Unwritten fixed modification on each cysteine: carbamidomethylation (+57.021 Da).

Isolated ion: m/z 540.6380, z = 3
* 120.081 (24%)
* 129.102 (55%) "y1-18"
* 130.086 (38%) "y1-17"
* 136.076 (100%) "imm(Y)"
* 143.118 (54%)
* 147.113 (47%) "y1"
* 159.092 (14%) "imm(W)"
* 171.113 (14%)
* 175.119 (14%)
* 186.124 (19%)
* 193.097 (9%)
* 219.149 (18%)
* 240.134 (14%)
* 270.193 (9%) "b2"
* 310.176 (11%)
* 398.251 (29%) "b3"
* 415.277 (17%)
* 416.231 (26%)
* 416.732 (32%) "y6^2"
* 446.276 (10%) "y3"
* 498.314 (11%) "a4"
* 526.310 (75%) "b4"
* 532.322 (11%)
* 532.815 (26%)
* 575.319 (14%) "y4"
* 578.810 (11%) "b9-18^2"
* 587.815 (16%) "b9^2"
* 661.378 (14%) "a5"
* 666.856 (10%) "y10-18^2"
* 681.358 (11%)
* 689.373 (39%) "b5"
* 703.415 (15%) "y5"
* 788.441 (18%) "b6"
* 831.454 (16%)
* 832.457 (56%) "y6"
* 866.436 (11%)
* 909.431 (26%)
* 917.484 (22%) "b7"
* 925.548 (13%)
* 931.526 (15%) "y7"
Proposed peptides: {"RLQQYVEKEWIK": "99%"}
Chemical formula: C75H118N20O20 | Monoisotopic mass: 1618.8831 Da | Precursor error: +5.6 ppm | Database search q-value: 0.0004 | Precursor neutral mass: 1618.892 Da | Order taken from the database: R1-L2, W10-I11

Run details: Recorded for this sample: organism: SEM1b microbial consortium (Ruminiclostridium thermocellum, Coprothermobacter proteolyticus, Methanothermobacter thermautotrophicus and others); material: cells from culture; medium: spruce cellulose medium; time: 38 h. Digest: trypsin. Tandem mass spectra were obtained on Q Exactive by means of HCD fragmentation.